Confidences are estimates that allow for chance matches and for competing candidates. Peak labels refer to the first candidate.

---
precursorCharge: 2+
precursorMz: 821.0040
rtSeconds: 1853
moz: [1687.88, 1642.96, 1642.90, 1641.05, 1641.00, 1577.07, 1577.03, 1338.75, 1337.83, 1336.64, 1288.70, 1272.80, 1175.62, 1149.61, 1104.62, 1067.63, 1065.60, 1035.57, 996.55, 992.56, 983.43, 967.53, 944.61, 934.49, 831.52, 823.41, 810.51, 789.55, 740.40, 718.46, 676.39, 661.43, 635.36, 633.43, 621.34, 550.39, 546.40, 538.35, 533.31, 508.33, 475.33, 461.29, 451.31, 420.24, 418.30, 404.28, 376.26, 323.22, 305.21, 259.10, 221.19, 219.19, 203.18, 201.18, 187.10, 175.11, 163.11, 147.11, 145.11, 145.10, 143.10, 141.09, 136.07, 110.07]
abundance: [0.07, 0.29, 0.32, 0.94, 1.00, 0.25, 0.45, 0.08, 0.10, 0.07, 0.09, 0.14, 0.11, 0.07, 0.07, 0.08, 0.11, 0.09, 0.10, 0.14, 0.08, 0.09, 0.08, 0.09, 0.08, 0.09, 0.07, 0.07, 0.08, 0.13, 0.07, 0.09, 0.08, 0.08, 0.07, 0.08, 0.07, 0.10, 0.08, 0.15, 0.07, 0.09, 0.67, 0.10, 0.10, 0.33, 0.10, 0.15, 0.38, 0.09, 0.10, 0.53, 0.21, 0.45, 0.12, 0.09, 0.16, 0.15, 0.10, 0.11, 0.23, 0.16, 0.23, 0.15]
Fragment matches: y(1) = 451.31, y(2) = 550.39, y(4) = 810.51, y(7) = 1067.63, b(1) = 404.28, b(4) = 661.43, b(6) = 831.52, b(7) = 944.61, a(3) = 546.40, tag ion = 305.21
Suggested sequence: [+304.2054]-VGLSGILM[+15.9949]VK[+304.2054]
Probability: 90%
Formula: C60[13C]14H133N17[15N]2O19S
Intensity explained: 17%
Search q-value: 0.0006
Observed mass: 1639.993 Da
Stretches of unproven order: G2-L3, G5-I6

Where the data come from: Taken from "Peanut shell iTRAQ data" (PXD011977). The specimen is from Arachis hypogaea. Recorded for this sample: run type: fraction series; material: shell; extract: high-pH reversed-phase peptide fraction; itraq channels: mixed treatment conditions. Proteins were digested with trypsin. The mass spectrometer was TripleTOF 5600.